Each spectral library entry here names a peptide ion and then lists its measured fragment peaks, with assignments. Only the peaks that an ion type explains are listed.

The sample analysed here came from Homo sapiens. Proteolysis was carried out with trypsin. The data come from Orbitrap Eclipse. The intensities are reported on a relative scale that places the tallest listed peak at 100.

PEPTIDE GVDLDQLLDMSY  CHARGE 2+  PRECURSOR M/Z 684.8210
104.052/12 <M immonium>,
129.101/23 <a2+>,
136.075/45 <Y immonium>,
157.097/16 <b2+>,
182.081/88 <y1+>,
251.103/12 <y2-H2O+>,
269.113/100 <y2+>,
272.123/42 <b3+>,
334.106/15 <internal DMS>,
344.146/10 <internal DLD>,
357.177/20 <internal LDQ>,
400.157/8 <y3+>,
447.194/11 <internal LDMS>,
470.260/8 <internal LDQL>,
628.292/9 <b6+>,
723.368/8 <b7-H2O+>,
724.354/8 <b7-NH3+>,
741.376/27 <b7+>,
969.490/19 <b9+>
Conf.: 0.99

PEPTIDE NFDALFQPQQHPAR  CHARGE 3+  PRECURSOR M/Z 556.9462
120.080/31 <F immonium>,
175.118/6 <y1+>,
234.124/44 <a2+>,
262.119/15 <b2+>,
300.157/15 <internal DAL>,
343.209/15 <y3+>,
377.149/12 <b3+>,
417.224/35 <y7++>,
447.226/5 <internal FDAL>,
472.743/12 <y8-NH3++>,
480.266/6 <y4+>,
554.787/11 <y9++>,
611.322/7 <y10++>,
833.440/100 <y7+>,
961.503/19 <y8+>,
1108.554/11 <y9+>
Conf.: 0.99

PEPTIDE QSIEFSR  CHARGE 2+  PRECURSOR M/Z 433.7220
86.096/79 <L/I immonium>,
120.081/39 <F immonium>,
158.093/23 <y1-NH3+>,
175.119/42 <y1+>,
198.086/24 <b2-H2O+>,
262.151/31 <y2+>,
409.219/52 <y3+>,
424.718/88 <p-H2O++>,
538.262/100 <y4+>,
651.347/57 <y5+>,
738.379/37 <y6+>
Conf.: 0.99